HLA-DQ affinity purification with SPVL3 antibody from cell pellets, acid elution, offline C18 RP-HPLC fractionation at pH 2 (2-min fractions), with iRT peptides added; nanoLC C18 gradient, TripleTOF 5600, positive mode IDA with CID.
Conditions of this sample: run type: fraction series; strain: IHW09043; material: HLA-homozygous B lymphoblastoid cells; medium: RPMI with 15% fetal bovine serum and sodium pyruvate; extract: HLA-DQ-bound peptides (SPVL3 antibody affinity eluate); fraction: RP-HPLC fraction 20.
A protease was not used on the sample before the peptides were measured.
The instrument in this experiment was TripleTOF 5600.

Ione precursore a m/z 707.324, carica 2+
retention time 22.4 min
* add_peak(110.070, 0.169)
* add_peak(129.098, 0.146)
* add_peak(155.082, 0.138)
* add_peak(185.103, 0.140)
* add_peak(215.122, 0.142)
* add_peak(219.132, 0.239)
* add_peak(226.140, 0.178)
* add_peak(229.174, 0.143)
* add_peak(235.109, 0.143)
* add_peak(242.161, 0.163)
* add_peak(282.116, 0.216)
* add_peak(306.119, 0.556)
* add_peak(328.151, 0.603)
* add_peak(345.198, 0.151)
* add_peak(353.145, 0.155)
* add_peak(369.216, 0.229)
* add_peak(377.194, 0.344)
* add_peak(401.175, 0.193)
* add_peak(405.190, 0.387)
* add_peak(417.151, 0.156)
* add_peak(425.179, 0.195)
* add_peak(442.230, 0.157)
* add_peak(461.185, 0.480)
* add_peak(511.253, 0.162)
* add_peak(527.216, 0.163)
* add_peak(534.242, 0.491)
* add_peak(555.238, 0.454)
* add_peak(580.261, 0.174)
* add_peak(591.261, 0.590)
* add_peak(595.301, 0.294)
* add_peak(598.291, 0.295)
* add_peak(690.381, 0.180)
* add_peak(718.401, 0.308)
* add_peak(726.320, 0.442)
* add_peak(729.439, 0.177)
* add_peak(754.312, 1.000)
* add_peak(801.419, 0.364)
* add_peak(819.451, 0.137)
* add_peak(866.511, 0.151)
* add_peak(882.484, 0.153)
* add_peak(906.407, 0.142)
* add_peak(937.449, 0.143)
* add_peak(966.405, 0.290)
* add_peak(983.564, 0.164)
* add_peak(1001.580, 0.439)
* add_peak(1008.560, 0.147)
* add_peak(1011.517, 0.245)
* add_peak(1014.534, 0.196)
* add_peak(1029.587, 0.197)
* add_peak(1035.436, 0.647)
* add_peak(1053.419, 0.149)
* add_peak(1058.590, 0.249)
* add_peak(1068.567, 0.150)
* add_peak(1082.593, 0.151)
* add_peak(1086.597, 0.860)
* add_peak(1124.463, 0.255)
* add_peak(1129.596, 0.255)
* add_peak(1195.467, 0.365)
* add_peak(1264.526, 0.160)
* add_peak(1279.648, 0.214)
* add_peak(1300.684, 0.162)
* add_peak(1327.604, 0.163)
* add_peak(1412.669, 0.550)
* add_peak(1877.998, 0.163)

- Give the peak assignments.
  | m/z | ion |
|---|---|
| 110.070 | immonium H |
| 219.132 | y2 |
| 306.119 | b3 |
| 377.194 | a4 |
| 405.190 | b4 |
| 527.216 | b10++ |
| 591.261 | b6 |
| 726.320 | a7 |
| 754.312 | b7 |
| 966.405 | b9 |
| 1035.436 | b10-H2O |
| 1053.419 | b10 |
| 1124.463 | b11 |
| 1264.526 | b13-H2O |

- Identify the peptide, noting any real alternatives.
  [Gln->pyro-Glu]-QGHVEGYPDSAASL (high, 90%)

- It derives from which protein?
  Disintegrin and metalloproteinase domain-containing protein 8 (ADAM8, P78325), residues 108 to 121.

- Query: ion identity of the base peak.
  m/z 754.312 represents b7, namely the first 7 residues (QGHVEGY), charge 1+.